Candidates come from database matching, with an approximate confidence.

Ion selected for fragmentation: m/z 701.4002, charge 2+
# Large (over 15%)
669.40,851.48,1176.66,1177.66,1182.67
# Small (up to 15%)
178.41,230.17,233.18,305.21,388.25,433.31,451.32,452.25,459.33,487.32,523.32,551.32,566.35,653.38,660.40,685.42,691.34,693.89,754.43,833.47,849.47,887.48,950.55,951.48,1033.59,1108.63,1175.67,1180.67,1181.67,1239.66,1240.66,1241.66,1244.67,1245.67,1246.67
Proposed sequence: [TMTpro]-M[Oxidation]VPTSDK[TMTpro]
P(correct): 0.99
Modifications: a TMTpro tag on the N-terminus, oxidation on M1 and a TMTpro tag on K7
Calculated monoisotopic mass: 1400.7830 Da
Bond coverage: 6 of 6
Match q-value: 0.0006
Taxon: Homo sapiens
Observed mass: 1400.786 Da
Residues the ladder does not order: none
Fragment matches:
  451.32 y(1)+ +K[TMTpro]
  566.35 y(2)+ +D
  653.38 y(3)+ +S
  754.43 y(4)+ +T
  851.48 y(5)+ +P
  950.55 y(6)+ +V
  452.25 b(1)+ +[TMTpro]-M[Oxidation]
  551.32 b(2)+ +V
  951.48 b(6)+
  433.31 y(1)-H2O+
  833.47 y(5)-H2O+
  487.32 b(2)-CH4SO+
  685.42 b(4)-CH4SO+
  887.48 b(6)-CH4SO+
  523.32 a(2)+
  669.40 prec-CH4SO++
  305.21 intact tag

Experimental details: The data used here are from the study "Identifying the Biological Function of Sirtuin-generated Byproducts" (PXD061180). The sample comes from Homo sapiens. Sample details: strain: HCT116; material: cell lysate; extract: soluble fraction after 48-58 °C heat gradient; multiplexed treatments: water control, O-acetyl-ADP-ribose, ADP-ribose, nicotinamide, NAD, AMP (1 mM each). The proteins had been digested by trypsin. Measured on Orbitrap Fusion Lumos (HCD).